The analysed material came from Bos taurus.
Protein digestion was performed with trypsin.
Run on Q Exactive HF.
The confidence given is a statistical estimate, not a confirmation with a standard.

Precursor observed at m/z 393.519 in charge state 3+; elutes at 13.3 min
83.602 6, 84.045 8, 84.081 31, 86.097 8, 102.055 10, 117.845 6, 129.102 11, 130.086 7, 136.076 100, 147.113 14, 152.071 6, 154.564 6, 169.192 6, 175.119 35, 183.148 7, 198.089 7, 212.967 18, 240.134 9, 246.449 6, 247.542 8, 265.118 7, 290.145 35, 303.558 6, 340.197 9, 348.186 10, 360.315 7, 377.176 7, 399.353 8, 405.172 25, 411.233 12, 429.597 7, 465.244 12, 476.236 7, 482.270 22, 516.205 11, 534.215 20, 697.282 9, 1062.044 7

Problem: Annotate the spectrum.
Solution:
- y1 +R, 175.119
- y2 +D, 290.145
- y3 +N(deam), 405.172
- y4 +E, 534.215
- y5 +Y, 697.282
- b3 +KNP, 340.197
- b4 +A, 411.233
- b5 +A, 482.270
- y4-H2O, 516.205
- b5-NH3, 465.244
- PAA internal, 240.134
- imm. E-H2O, 84.045
- imm. K-NH3, 84.081
- imm. E, 102.055
- imm. Y, 136.076

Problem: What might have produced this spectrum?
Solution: KNPAAYEN(deam)DR [99%]

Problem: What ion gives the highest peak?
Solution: Peak m/z 136.076 -> imm. Y: the immonium ion of tyrosine.

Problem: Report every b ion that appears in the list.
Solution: b3, b4 and b5.

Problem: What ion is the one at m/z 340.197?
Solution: The peak at m/z 340.197 is the ion b3, which here means the first 3 residues (KNP), charge 1+.